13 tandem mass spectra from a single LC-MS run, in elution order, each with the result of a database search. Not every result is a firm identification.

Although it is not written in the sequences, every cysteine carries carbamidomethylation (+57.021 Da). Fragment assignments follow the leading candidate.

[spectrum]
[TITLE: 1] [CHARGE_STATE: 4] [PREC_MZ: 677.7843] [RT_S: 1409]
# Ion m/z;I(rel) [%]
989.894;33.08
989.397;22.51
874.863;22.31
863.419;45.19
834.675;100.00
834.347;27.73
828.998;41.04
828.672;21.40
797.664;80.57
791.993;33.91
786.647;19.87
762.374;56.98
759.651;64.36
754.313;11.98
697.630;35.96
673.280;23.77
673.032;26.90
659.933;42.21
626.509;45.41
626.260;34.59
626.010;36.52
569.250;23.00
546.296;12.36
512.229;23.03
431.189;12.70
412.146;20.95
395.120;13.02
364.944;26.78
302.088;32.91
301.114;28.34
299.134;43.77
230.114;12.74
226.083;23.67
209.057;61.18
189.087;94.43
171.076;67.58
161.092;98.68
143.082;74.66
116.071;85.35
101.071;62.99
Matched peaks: 101.071 immonium Q, 161.092 a2, 171.076 b2-H2O, 189.087 b2, 230.114 TQ internal, 299.134 b3-H2O, 301.114 NGE internal, 431.189 b4, 512.229 y8++, 546.296 y4, 569.250 y9++, 659.933 y16+++, 673.032 precursor-H2O++++, 673.280 precursor-NH3++++, 697.630 y17+++, 759.651 y19+++, 762.374 y6, 797.664 y20+++, 863.419 y7, 874.863 y14++, 989.397 y16++, 989.894 y16++ iso1
Suggested sequence: STQNGEINDHDETENCTSENREK with an M+1 precursor (probable)
PTMs: only the fixed ones
Formula: C103H163N35O49S
Matched intensity: 57%
Bonds covered: 11 of 22

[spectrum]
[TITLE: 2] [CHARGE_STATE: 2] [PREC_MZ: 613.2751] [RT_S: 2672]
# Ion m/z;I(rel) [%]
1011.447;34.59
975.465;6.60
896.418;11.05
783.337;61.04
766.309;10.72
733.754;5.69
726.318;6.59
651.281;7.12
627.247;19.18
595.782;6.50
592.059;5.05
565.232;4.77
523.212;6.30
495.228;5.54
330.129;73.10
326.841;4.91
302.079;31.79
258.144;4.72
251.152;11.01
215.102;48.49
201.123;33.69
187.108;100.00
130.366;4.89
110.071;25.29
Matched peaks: 110.071 immonium H, 187.108 a2, 215.102 b2, 330.129 b3, 627.247 y6, 726.318 y7, 766.309 y8-NH3, 783.337 y8, 896.418 y9, 1011.447 y10
Suggested sequence: DVDIGVNDHGAN (probable)
PTMs: none
Formula: C49H76N16O21
Matched intensity: 74%
Bonds covered: 5 of 11

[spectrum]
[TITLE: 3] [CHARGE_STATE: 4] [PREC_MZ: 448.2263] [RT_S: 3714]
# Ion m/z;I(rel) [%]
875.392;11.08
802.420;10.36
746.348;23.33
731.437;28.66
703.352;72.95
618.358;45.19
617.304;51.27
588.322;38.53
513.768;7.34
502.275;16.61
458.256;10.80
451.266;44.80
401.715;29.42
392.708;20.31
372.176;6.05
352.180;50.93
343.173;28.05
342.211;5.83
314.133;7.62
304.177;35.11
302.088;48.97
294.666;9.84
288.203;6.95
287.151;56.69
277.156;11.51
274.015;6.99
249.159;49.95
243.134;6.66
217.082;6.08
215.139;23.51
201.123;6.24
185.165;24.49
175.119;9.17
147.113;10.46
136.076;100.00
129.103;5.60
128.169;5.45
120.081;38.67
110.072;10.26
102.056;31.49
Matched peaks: 102.056 immonium E, 110.072 immonium H, 120.081 immonium F, 136.076 immonium Y, 175.119 y1, 215.139 EL-CO internal, 217.082 TD internal, 243.134 EL internal, 249.159 YL-CO internal, 277.156 YL internal, 287.151 b2-NH3, 288.203 y2, 294.666 y4++, 304.177 b2, 314.133 PTD internal, 352.180 y5++, 372.176 EEL internal, 401.715 y6++, 451.266 y3, 458.256 y7++, 502.275 b4, 513.768 y8-H2O++, 588.322 y4, 617.304 b5, 703.352 y5, 746.348 b6, 802.420 y6, 875.392 b7
Suggested sequence: FRPTDEELVN(deam)HYLR (secure)
PTMs: deamidation on N10
Formula: C80H120N22O25
Matched intensity: 77%
Bonds covered: 11 of 13

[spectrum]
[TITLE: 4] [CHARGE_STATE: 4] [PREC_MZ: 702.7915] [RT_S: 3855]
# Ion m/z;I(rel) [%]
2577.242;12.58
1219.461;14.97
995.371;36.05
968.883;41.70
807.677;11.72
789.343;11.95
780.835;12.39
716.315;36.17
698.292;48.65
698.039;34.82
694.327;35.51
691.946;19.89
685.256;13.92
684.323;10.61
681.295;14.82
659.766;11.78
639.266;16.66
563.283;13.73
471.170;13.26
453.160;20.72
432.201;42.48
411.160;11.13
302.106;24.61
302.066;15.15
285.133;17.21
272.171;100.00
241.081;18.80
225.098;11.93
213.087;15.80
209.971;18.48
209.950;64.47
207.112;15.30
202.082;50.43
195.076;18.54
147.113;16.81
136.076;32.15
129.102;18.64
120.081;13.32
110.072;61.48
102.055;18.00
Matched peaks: 102.055 immonium E, 110.072 immonium H, 120.081 immonium F, 202.082 NS internal, 225.098 SH internal, 241.081 b2-NH3, 272.171 y2, 285.133 FH internal, 432.201 y3, 471.170 b4-NH3, 659.766 y11++, 691.946 y17+++, 698.039 precursor-H2O++++, 698.292 precursor-NH3++++, 716.315 y12++, 780.835 y13++, 807.677 y20+++, 968.883 y16++, 995.371 y8, 1219.461 y10
Suggested sequence: QEETVFHDTCELVSHSCNSDCPR with an M+1 precursor (probable)
PTMs: only the fixed ones
Formula: C112H171N35O44S3
Matched intensity: 60%
Bonds covered: 10 of 22

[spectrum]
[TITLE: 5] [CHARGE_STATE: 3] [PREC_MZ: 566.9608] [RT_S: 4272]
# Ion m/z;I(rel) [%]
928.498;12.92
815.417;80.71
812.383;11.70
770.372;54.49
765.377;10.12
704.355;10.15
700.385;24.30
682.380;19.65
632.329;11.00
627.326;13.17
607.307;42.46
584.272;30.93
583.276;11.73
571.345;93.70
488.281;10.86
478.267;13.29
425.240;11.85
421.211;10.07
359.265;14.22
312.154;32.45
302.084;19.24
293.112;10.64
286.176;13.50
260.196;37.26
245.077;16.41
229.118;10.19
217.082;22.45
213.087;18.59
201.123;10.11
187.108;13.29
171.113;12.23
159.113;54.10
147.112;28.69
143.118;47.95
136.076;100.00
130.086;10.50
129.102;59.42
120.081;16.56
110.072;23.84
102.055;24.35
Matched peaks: 102.055 immonium E, 129.102 y1-H2O, 130.086 y1-NH3, 136.076 immonium Y, 147.112 y1, 159.113 a2, 187.108 b2, 201.123 LD-CO internal, 213.087 PD internal, 217.082 DE-CO internal, 229.118 LD internal, 245.077 DE internal, 260.196 y2, 286.176 y5++, 293.112 YE internal, 312.154 PDV internal, 359.265 y3, 425.240 PDVL internal, 478.267 b4, 571.345 y5, 584.272 KYEY internal, 607.307 b5, 682.380 y6-H2O, 700.385 y6, 770.372 b6, 815.417 y7, 928.498 y8
Suggested sequence: SVKYEYLDEPDVLK with an M+1 precursor (secure)
PTMs: none
Formula: C78H120N16O26
Matched intensity: 80%
Bonds covered: 10 of 13

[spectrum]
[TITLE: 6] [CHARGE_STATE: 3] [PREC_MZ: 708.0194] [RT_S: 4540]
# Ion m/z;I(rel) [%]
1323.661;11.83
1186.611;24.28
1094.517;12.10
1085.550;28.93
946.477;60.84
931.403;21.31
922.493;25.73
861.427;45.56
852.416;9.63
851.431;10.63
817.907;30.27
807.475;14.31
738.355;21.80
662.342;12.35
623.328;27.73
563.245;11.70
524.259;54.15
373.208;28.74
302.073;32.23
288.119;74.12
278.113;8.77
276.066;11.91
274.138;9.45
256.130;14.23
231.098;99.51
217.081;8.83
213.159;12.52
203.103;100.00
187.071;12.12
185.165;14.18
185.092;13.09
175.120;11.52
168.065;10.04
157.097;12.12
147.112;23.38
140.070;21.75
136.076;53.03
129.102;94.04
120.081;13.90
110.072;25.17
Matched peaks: 110.072 immonium H, 136.076 immonium Y, 157.097 SP-CO internal, 175.120 y1, 185.092 SP internal, 187.071 EG internal, 203.103 a2, 231.098 b2, 288.119 b3, 662.342 y11++, 807.475 y7, 817.907 y14++, 852.416 y15-H2O++, 861.427 y15++, 922.493 y8, 946.477 y17++, 1085.550 y9, 1186.611 y10, 1323.661 y11
Suggested sequence: TEGISPDVHTYN(deam)ALITAYR (secure)
PTMs: deamidation on N12
Formula: C94H144N24O32
Matched intensity: 59%
Bonds covered: 10 of 18

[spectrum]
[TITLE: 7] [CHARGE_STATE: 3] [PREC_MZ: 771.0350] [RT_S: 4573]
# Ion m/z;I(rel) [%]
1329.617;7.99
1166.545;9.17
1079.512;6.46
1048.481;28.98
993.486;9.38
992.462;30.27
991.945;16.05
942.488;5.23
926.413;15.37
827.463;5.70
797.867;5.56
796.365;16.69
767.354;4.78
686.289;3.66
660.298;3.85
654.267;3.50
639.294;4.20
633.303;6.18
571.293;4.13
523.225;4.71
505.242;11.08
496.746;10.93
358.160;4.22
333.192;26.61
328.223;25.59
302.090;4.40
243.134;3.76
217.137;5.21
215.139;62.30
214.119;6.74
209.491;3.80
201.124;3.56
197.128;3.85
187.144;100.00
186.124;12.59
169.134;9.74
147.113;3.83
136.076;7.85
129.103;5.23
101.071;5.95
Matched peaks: 101.071 immonium Q, 129.103 y1-H2O, 136.076 immonium Y, 147.113 y1, 187.144 a2, 197.128 b2-H2O, 215.139 b2, 328.223 b3, 333.192 y2, 496.746 y8++, 505.242 y4, 633.303 y5, 660.298 PVYQGD internal, 796.365 y6, 797.867 y13++, 926.413 y16++, 991.945 y17++, 1048.481 y18++, 1079.512 y9, 1166.545 y10, 1329.617 y11
Suggested sequence: TLLMGAEHQYSSPVYQGDWK with an M+1 precursor (secure)
PTMs: none
Formula: C104H152N26O32S
Matched intensity: 75%
Bonds covered: 13 of 19

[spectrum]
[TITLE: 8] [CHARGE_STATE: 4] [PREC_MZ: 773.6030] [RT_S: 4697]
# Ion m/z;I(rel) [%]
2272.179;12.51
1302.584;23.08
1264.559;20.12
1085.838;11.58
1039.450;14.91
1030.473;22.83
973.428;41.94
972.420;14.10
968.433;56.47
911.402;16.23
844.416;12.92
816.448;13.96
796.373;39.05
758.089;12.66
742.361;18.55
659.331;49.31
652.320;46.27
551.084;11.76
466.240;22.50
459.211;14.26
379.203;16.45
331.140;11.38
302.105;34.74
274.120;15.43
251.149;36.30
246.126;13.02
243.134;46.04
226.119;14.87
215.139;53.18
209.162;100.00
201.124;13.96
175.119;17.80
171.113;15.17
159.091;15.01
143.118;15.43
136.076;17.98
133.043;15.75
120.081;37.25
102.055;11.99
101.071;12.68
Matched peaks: 101.071 immonium Q, 102.055 immonium E, 120.081 immonium F, 143.118 GL-CO internal, 159.091 immonium W, 171.113 GL internal, 175.119 y1, 201.124 LS internal, 226.119 QP internal, 251.149 b2, 274.120 SW internal, 331.140 GSW internal, 379.203 y3, 466.240 y4, 652.320 y5, 659.331 b5, 796.373 y7, 844.416 b7, 911.402 y8, 968.433 y9, 972.420 b27+++, 1030.473 b9, 1039.450 y10, 1264.559 y12
Suggested sequence: IHNFFGQEGLSQDSHQPQAGDGSWSGFR with an M+2 precursor (probable)
PTMs: none
Formula: C135H189N41O44
Matched intensity: 55%
Bonds covered: 13 of 27

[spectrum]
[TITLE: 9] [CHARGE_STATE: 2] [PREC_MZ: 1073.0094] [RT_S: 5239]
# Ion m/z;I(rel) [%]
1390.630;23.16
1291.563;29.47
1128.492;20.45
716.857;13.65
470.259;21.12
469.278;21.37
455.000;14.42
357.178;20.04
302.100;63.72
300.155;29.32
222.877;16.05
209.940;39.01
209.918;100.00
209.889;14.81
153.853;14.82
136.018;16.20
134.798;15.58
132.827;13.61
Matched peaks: 300.155 b3, 357.178 IGAD internal, 470.259 b5, 1128.492 y10, 1291.563 y11, 1390.630 y12
Suggested sequence: EAVIGADVVYSDVW(kyn)ASM(ox)GQK (outside chance)

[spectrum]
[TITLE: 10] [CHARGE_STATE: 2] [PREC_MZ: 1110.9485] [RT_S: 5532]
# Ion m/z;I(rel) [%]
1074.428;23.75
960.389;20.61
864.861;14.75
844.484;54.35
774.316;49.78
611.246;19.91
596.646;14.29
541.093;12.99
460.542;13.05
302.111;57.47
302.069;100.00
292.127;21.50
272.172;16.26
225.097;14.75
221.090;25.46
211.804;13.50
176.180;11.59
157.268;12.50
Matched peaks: 225.097 b2, 292.127 y2, 611.246 b6, 774.316 b7, 960.389 b8, 1074.428 b9
Suggested sequence: SHGNNTYWNGM(ox)FSNTGGSSW with an M+1 precursor (favoured); SHGNNTYWNGMFSNTGGSSW(ox) with an M+1 precursor (outside chance)
The peaks do not settle the modification site.

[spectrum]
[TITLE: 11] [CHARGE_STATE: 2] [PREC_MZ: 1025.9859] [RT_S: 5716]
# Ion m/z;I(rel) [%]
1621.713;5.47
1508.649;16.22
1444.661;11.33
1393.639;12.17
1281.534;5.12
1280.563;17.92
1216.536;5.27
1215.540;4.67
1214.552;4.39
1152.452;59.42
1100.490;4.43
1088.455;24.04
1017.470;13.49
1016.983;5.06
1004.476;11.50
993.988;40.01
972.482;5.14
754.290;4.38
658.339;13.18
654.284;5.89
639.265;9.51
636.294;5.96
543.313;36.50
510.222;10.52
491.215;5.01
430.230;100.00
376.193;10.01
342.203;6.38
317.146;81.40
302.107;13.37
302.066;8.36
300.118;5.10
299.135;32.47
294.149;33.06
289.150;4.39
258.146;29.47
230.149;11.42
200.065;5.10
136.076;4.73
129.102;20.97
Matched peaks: 129.102 y1-H2O, 200.065 b2-H2O, 230.149 y2-CH4SO, 289.150 a3, 294.149 y2, 299.135 b3-H2O, 317.146 b3, 342.203 LID internal, 430.230 b4, 510.222 y4, 543.313 b5, 639.265 y5, 658.339 b6, 754.290 y6, 993.988 precursor-CH4SO++, 1016.983 precursor-H2O++, 1017.470 precursor-NH3++, 1088.455 y9-CH4SO, 1152.452 y9, 1393.639 y11, 1444.661 y12-CH4SO, 1508.649 y12
Suggested sequence: (carb)-SSVLIDIKPWDDETDM(ox)K (probable)
PTMs: carbamylation on the N-terminus and oxidation on M16
Formula: C88H139N21O33S
Matched intensity: 78%
Bonds covered: 9 of 16

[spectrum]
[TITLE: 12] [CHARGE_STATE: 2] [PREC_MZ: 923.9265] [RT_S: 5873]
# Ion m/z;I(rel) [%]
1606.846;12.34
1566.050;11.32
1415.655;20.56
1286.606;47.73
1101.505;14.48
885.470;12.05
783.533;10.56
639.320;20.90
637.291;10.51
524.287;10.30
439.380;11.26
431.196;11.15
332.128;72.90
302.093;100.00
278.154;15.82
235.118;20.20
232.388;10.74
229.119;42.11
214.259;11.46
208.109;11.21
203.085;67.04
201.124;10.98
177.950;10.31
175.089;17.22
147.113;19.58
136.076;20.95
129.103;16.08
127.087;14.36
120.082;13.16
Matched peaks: 120.082 immonium F, 129.103 y1-H2O, 147.113 y1, 175.089 a2, 201.124 EV-CO internal, 203.085 b2, 229.119 EV internal, 278.154 y2, 332.128 b3, 431.196 b4, 524.287 y4, 639.320 y5, 1286.606 y11, 1415.655 y12
Suggested sequence: AMEVEGQSEFVDFVMK with an M+1 precursor (secure)
PTMs: none
Formula: C81H124N18O27S2
Matched intensity: 58%
Bonds covered: 8 of 15

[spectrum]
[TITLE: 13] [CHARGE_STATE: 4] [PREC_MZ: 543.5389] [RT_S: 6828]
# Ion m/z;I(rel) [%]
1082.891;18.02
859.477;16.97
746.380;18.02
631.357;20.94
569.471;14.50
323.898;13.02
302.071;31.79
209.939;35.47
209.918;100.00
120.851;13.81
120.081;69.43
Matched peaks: 120.081 immonium F, 631.357 y5, 746.380 y6, 859.477 y7
Suggested sequence: FQISHNLSLDGVLDFLHSK with an M+1 precursor (uncertain)

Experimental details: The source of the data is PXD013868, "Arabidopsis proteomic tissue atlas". The sample material stems from Arabidopsis thaliana. Sample conditions: strain: Columbia-0; genotype: wild type. The protease here was trypsin. The mass spectrometer used was Q Exactive HF, with HCD as the fragmentation method.